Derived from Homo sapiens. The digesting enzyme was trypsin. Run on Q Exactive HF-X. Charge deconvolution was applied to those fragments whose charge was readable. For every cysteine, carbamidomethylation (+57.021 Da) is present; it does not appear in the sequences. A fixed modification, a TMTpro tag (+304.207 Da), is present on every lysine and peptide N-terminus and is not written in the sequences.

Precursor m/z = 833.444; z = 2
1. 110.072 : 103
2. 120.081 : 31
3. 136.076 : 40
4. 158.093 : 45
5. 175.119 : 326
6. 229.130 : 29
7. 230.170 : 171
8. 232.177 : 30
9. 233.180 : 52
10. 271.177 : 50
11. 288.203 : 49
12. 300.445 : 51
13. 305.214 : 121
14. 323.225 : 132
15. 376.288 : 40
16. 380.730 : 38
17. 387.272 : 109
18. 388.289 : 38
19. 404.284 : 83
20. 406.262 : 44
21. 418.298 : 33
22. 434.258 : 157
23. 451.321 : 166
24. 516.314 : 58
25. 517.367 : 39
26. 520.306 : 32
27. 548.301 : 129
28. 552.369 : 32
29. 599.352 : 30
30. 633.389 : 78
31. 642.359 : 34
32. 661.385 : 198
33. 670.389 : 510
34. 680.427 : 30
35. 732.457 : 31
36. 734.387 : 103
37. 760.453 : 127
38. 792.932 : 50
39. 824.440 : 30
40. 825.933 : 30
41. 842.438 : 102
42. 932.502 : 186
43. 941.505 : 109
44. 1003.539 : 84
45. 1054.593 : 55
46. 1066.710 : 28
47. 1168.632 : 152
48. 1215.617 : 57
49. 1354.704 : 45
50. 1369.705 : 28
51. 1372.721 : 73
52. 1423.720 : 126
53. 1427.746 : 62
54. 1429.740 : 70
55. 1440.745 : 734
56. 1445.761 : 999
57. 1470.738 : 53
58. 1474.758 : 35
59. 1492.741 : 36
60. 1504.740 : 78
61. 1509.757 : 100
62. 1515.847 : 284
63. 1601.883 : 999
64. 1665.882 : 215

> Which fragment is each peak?
175.119: y1 +R
288.203: y2 +L
387.272: y3 +V
516.314: y4 +E
734.387: y6 +AM[+15.9949]
434.258: b1 +E
548.301: b2 +N
661.385: b3 +I
760.453: b4 +V
932.502: b6 +GD
1003.539: b7 +A
158.093: y1-NH3
271.177: y2-NH3
599.352: y5-CH4SO
670.389: y6-CH4SO
842.438: y8-CH4SO
941.505: y9-CH4SO
1054.593: y10-CH4SO
1168.632: y11-CH4SO
1215.617: b9-CH4SO
406.262: a1
520.306: a2
633.389: a3
732.457: a4
824.440: precursor-H2O^2+
1665.882: precursor
305.214: whole tag

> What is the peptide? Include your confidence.
1) ENIVGDAM[+15.9949]EVLR, probability 99%

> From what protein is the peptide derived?
Probable E3 ubiquitin-protein ligase HERC4 (HERC4, Q5GLZ8), residues 716 to 727.